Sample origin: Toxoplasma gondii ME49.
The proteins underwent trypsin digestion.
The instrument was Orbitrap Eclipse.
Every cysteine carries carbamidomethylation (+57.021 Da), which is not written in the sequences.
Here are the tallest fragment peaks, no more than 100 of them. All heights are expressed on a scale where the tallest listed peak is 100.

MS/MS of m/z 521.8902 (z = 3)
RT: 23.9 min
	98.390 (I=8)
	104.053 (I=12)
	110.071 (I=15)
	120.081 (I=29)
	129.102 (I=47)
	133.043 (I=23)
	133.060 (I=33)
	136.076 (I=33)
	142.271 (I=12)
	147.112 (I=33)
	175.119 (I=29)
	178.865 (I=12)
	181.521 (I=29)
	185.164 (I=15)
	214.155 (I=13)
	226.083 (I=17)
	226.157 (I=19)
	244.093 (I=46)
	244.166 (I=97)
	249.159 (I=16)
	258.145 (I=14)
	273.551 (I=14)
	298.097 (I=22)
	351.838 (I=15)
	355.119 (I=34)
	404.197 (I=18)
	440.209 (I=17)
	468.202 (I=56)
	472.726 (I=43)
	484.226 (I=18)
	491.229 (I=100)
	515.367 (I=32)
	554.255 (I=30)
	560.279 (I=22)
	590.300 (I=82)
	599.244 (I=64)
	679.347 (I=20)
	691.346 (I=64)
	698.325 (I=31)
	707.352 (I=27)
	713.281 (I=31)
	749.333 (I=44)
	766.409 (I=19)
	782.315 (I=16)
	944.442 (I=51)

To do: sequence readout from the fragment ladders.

The precursor is at m/z 521.8902, its charge is 3+, and its neutral mass is 1562.649 Da.

y series (read from the C-terminus; start 19.018, water plus a proton):
y1 147.112: +128.094 = K
y2 244.166: +97.054 = P
y3 404.197: +160.031 = C(+57.02)
y4 491.229: +87.032 = S
y5 590.300: +99.071 = V
y6 691.346: +101.046 = T
Taking the last y ion from MH+ leaves 872.31 = a stretch that the mass alone does not identify

b ladder, read from the N-terminal end, beginning with a proton (1.007):
b2 298.097: +297.090 = a gap consistent with C(+57.02) + H
b3 355.119: +57.022 = G
b4 468.202: +113.083 = L/I
b5 599.244: +131.042 = M
b6 713.281: +114.037 = N

From b 713.281, y 691.346 and the neutral mass: 160.04 = C(+57.02)

That gives [297.090]GLMNCTVSCPK; these steps do not settle the rest. I and L are not distinguished.

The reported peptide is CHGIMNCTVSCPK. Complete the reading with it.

297.090 Da is C(cam)H, whose residues add up to 297.090.
The peptide's calculated mass is 1562.646 Da.

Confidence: 99%
Labelled peaks: y1 147.112, y2 244.166, y3 404.197, y4 491.229, y5 590.300, y6 691.346, b2 298.097, b3 355.119, b4 468.202, b5 599.244, b6 713.281, y1-H2O 129.102, y2-H2O 226.157, a1 133.043, a4 440.209, imm. M 104.053, imm. H 110.071